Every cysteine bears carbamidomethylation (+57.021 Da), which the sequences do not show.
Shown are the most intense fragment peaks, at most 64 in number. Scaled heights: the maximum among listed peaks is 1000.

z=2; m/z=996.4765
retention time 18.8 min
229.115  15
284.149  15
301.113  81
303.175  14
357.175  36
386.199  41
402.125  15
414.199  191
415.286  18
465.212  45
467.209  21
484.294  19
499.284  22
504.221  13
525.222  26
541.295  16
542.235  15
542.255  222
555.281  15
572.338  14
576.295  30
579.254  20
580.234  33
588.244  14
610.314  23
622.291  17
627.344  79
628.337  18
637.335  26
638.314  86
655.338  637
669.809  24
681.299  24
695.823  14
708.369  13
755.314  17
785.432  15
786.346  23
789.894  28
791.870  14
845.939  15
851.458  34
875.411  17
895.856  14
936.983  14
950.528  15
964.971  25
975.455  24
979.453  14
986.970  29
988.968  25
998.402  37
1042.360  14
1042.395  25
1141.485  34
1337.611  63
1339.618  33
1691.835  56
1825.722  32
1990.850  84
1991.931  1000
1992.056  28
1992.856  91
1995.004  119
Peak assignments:
ion	m/z
y4	465.21
y5	580.23
y10	1141.49
y12	1337.61
y15	1691.84
b3	301.11
b4	414.20
b5	542.26
b6	655.34
b8	851.46
b9	950.53
b5-NH3	525.22
b6-H2O	637.34
b6-NH3	638.31
a4	386.20
a6	627.34
precursor	1991.93
DIQ internal	357.18
Assignment: NADIQLPVVEM(ox)SVDSACK
Chance of being right: 0.90
Close rivals: none in contention
Mods: oxidation on M11 | Molecular formula: C82H138N22O31S2 | Calculated monoisotopic mass: 1990.9340 Da | Matched intensity: 70% | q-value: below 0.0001 | From protein: Methylmalonyl-CoA mutase (Amuc_1984, B2UNS9) | Measured neutral mass: 1990.938 Da | Residues the ladder does not order: N1-D3, P7-V8, E10-V13, S15-K18

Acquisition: Sample source (organism): Akkermansia muciniphila ATCC BAA-835. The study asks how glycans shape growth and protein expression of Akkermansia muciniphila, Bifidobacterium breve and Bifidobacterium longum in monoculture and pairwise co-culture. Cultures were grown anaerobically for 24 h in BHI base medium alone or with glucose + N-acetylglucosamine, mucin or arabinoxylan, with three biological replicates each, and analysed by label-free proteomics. Conditions of this sample: strain: ATCC BAA-835; treatment: monoculture; medium: BHI base medium; material: cell pellet; time: 24 h. Proteolysis: trypsin. Spectrometer: timsTOF Pro.